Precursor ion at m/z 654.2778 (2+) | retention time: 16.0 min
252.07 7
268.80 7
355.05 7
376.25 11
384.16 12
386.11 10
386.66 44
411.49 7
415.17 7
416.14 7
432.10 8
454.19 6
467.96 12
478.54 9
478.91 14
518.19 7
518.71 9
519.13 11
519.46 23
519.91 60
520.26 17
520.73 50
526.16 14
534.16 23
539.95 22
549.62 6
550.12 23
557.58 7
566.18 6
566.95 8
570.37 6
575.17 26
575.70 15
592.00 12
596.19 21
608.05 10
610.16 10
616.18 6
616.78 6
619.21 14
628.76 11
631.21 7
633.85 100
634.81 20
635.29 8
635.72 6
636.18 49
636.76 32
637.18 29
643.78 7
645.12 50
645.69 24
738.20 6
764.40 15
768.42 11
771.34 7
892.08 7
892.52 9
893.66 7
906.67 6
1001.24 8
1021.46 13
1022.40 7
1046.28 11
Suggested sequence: ASQEQDDSANSR (0.99)
Mods: none
Formula: C48H78N18O25
Backbone bonds with an ion: 6 of 11
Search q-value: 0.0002
Precursor neutral mass: 1306.541 Da
Stretches of unproven order: A1-Q3, S8-A9, S11-R12
What each peak is: 376.25 (y3); 416.14 (b4); 526.16 (b5-H2O); 534.16 (y5); 645.12 (p-H2O 2+); 764.40 (y7); 892.52 (y8); 1021.46 (y9); 1022.40 (y9 13C); 1046.28 (b10)

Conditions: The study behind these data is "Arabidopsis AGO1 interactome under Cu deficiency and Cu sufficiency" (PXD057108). The sample derives from Arabidopsis thaliana. Experimental condition: strain: Col-0; material: seedlings; time: 12 days growth; extract: Strep-Tactin affinity purification of TST-AGO1 complexes. Protease used: trypsin. MS instrument: Orbitrap Fusion | fragmentation: CID. Expect fragment mass errors of up to 0.5 m/z.